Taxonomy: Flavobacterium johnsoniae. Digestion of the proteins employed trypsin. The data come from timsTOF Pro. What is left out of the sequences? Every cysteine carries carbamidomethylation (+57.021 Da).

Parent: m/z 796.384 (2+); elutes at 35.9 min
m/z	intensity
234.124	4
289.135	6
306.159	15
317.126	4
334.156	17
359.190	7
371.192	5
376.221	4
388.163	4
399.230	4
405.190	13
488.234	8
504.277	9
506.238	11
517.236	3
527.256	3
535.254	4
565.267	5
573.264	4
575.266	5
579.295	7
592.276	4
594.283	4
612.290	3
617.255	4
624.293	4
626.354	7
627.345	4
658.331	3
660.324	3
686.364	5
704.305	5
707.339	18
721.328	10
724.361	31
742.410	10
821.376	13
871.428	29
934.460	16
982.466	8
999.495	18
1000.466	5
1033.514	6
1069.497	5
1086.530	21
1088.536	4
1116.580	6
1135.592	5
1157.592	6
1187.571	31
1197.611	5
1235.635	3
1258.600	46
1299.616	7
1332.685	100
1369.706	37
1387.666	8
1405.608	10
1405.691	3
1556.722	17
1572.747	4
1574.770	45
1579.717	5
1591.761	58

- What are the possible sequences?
  1. WFATSQFGYQQTK 99%

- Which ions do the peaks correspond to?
  306.16: a2, 334.16: b2, 359.19: y3-NH3, 376.22: y3, 405.19: b3, 488.23: b4-H2O, 504.28: y4, 506.24: b4, 535.25: y9-NH3 2+, 575.27: b5-H2O, 594.28: y10 2+, 704.31: b6-NH3, 707.34: y6-NH3, 721.33: b6, 724.36: y6, 871.43: y7, 982.47: y8-NH3, 999.50: y8, 1069.50: y9-NH3, 1086.53: y9, 1187.57: y10, 1258.60: y11, 1387.67: y12-H2O, 1405.69: y12, 1591.76: precursor

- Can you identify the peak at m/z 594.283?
  Ion y10 2+ is the peak at m/z 594.283: the last 10 residues (TSQFGYQQTK), charge 2+.

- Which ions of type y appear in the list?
  y3, y4, y6, y7, y8, y9, y10, y11 and y12.

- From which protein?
  Outer membrane protein beta-barrel domain-containing protein (SAMN05444388_104137, A0A1M5MDL2), residues 30 to 42; number of other genes with the same peptide: 1.